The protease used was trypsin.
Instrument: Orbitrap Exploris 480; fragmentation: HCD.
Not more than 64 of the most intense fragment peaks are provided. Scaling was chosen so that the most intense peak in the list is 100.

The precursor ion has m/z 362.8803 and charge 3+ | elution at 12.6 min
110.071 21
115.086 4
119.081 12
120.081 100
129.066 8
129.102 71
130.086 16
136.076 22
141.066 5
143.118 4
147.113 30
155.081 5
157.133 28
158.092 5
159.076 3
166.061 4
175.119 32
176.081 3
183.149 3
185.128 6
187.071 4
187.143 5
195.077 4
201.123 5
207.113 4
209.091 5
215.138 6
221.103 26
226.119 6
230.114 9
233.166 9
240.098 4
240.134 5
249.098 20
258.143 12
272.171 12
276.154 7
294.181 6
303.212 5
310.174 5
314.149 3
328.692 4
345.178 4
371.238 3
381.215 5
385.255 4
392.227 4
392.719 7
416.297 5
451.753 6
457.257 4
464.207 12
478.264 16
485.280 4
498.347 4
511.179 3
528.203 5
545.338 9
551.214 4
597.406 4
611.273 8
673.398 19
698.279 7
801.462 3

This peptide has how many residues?
The peptide has 9 residues.

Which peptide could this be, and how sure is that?
ALTQQELKR
Est. probability: 99%

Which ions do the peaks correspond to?
157.13 a2 | 158.09 y1-NH3 | 175.12 y1 | 185.13 b2 | 303.21 y2 | 328.69 y5-NH3(2+) | 392.23 y6-H2O(2+) | 392.72 y6-NH3(2+) | 416.30 y3 | 451.75 y7(2+) | 545.34 y4 | 673.40 y5 | 801.46 y6

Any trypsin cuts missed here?
1 (after K8).